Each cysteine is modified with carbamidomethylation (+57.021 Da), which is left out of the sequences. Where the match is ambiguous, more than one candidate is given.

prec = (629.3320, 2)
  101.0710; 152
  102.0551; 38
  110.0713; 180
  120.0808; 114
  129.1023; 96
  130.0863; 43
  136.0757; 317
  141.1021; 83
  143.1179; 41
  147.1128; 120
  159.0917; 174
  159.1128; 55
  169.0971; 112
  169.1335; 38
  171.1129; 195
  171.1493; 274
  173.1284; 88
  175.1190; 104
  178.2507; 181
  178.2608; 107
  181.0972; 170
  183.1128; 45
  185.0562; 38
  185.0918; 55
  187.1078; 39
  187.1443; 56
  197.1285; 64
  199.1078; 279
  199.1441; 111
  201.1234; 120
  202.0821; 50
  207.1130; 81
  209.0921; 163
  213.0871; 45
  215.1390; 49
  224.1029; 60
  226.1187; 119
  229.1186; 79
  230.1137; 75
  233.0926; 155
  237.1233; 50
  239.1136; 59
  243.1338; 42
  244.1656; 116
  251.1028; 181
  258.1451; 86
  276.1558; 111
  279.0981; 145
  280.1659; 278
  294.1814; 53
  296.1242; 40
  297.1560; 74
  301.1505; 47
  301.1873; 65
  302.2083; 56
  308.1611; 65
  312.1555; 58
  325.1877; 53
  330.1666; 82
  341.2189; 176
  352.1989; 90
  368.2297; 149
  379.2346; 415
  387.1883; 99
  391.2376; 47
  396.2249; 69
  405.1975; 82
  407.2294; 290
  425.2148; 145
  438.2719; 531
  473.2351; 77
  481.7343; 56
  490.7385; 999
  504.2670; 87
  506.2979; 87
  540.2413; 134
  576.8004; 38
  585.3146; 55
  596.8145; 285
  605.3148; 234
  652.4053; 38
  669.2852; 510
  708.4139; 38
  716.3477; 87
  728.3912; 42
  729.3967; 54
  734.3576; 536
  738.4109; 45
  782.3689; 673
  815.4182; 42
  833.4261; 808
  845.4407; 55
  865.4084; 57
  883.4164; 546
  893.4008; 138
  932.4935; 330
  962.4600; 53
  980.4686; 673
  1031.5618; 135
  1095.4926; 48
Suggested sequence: EPVVVETVEEK, probability 0.99
Monoisotopic mass: 1256.6500 Da
Mass error: -0.4 ppm
Explained intensity: 26%
Backbone bonds with an ion: 9 of 10
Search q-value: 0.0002
Protein match: Large ribosomal subunit protein mL50 (MRPL50, Q8N5N7)
Location: 35-45
Taxon: Homo sapiens
Observed mass: 1256.649 Da
Matched peaks: 147.1128 -> y1 | 276.1558 -> y2 | 405.1975 -> y3 | 504.2670 -> y4 | 605.3148 -> y5 | 734.3576 -> y6 | 833.4261 -> y7 | 932.4935 -> y8 | 1031.5618 -> y9 | 129.1023 -> y1-H2O | 130.0863 -> y1-NH3 | 258.1451 -> y2-H2O | 387.1883 -> y3-H2O | 716.3477 -> y6-H2O | 815.4182 -> y7-H2O | 209.0921 -> b2-H2O | 308.1611 -> b3-H2O | 407.2294 -> b4-H2O | 506.2979 -> b5-H2O | 102.0551 -> a1 | 199.1078 -> a2 | 312.1555 -> int VET-H2O | 330.1666 -> int VET

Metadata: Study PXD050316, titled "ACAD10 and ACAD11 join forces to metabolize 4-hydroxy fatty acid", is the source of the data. The origin of the sample is Homo sapiens. Conditions of this sample: material: cell lysate affinity pull-down; extract: anti-HA pull-down. Proteolytic enzyme: trypsin. Spectra from Orbitrap Fusion Lumos, fragmentation method HCD.